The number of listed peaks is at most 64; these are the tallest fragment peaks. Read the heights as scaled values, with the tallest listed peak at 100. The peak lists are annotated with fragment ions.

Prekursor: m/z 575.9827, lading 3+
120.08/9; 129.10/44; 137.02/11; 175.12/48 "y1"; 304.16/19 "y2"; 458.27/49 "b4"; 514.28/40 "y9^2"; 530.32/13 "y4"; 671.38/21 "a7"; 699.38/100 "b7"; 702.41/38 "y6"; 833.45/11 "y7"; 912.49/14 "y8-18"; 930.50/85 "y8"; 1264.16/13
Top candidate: RTTVPSGPPMTAILER
Estimated confidence: 0.99
Could also be: none close
PTMs: none
Formula: C74H128N22O23S
Precursor mass error: +1.1 ppm
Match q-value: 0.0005
Protein: SET binding factor 1 (Sbf1, M0RAP5)
Observed mass: 1724.926 Da
Order taken from the database: R1-V4, P5-G7, T11-A12

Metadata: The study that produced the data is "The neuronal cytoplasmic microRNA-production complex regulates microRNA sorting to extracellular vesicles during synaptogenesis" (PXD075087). The specimen is from Rattus norvegicus. Experimental condition: material: primary embryonic neurons; time: 7 days in vitro; treatment: TRBP antibody immunoprecipitation. Proteolytic enzyme: trypsin. Data acquired on Q Exactive Plus.